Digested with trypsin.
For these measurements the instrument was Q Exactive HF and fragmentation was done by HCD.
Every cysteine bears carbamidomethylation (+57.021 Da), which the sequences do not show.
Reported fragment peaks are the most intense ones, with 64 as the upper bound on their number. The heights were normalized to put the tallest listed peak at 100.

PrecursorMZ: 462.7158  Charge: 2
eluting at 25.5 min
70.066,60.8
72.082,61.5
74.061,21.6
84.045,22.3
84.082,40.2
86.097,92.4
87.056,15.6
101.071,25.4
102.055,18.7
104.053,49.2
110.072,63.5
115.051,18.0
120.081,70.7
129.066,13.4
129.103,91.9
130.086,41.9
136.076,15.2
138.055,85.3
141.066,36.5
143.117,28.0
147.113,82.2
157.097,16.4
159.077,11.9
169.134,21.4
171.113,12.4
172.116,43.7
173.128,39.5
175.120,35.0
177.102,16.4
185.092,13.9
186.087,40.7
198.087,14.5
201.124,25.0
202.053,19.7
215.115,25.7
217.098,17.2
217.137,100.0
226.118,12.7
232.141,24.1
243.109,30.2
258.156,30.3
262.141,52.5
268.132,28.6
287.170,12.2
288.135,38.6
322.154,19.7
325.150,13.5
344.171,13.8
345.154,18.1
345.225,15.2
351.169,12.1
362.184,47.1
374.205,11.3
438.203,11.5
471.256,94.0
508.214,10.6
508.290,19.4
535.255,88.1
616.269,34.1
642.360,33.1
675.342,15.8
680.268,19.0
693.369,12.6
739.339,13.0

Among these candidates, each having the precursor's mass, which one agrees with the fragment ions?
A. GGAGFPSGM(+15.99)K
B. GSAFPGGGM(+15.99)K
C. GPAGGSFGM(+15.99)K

Selected: A, GGAGFPSGM(+15.99)K. Count the b and y ions that match: 9 for A, 2 for B and 3 for C.

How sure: 99%
Fragment assignments: {"147.113": "y1", "351.169": "y3", "438.203": "y4", "535.255": "y5", "268.132": "y5^2+", "739.339": "y7", "115.051": "b2", "186.087": "b3", "243.109": "b4", "129.103": "y1-H2O", "130.086": "y1-NH3", "287.170": "y3-CH4SO", "374.205": "y4-CH4SO", "471.256": "y5-CH4SO", "675.342": "y7-CH4SO", "87.056": "a2", "215.115": "a4", "70.066": "immonium P", "84.082": "immonium K-NH3", "104.053": "immonium M", "120.081": "immonium F"}